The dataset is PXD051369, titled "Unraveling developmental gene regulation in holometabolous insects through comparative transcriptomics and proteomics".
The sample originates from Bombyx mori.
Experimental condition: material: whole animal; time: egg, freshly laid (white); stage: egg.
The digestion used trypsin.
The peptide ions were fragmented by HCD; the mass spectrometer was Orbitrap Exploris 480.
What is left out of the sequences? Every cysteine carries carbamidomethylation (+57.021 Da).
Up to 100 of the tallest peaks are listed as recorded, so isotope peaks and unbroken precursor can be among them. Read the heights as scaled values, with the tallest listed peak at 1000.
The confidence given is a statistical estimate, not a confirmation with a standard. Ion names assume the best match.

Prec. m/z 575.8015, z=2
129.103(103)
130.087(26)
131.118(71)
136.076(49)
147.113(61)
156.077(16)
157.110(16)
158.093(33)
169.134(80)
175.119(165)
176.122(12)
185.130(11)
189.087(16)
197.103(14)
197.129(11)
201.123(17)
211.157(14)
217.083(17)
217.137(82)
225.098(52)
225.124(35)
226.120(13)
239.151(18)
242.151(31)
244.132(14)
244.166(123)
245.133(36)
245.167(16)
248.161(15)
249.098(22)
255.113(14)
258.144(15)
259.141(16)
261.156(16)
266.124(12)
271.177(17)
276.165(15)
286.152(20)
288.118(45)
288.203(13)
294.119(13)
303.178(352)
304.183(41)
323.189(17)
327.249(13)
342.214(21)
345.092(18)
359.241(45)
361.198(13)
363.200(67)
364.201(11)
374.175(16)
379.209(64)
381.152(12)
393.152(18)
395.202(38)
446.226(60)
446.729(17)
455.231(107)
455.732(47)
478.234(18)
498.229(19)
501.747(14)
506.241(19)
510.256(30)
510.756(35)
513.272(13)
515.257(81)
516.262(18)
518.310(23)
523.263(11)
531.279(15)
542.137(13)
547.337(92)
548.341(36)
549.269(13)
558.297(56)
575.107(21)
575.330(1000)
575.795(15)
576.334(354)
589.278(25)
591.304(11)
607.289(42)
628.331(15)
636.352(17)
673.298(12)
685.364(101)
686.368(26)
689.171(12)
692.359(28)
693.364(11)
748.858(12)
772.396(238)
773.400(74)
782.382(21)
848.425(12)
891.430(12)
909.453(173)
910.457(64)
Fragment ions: 175.12 [y(1) +R]; 303.18 [y(2) +Q]; 515.26 [y(4) +PD]; 685.36 [y(6) +GL]; 772.40 [y(7) +S]; 909.45 [y(8) +H]; 455.23 [y(8)++]; 242.15 [b(2) +IQ]; 379.21 [b(3) +H]; 523.26 [b(5) +SG]; 636.35 [b(6) +L]; 848.43 [b(8) +PD]; 157.11 [y(1)-H2O]; 158.09 [y(1)-NH3]; 286.15 [y(2)-NH3]; 498.23 [y(4)-NH3]; 446.23 [y(8)-H2O++]; 510.26 [y(9)-H2O++]; 225.12 [b(2)-NH3]; 361.20 [b(3)-H2O]; 506.24 [b(5)-NH3]; 197.10 [int. HS-CO]; 225.10 [int. HS]; 258.14 [int. SGL]; 266.12 [int. QH]; 395.20 [int. HSGL]; 176.12 [y(1) isotope]; 304.18 [y(2) isotope]; 446.73 [y(8)-H2O++ isotope]; 455.73 [y(8)++ isotope]; 510.76 [y(9)-H2O++ isotope]; 516.26 [y(4) isotope]; 686.37 [y(6) isotope]; 773.40 [y(7) isotope]; 910.46 [y(8) isotope]
Peptide: IQHSGLPDQR
Confidence: near certain, 99%
Elemental formula: C48H79N17O16 | Calculated mass: 1149.5891 Da | Precursor mass error: -0.5 ppm | Cleavages seen: 7 of 9 | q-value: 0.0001 | From protein: SUMO-activating enzyme subunit (A0A8R1WL23) | Species: Bombyx mori | Precursor neutral mass: 1149.588 Da | Residues whose order the peaks leave open: I1-Q2, P7-D8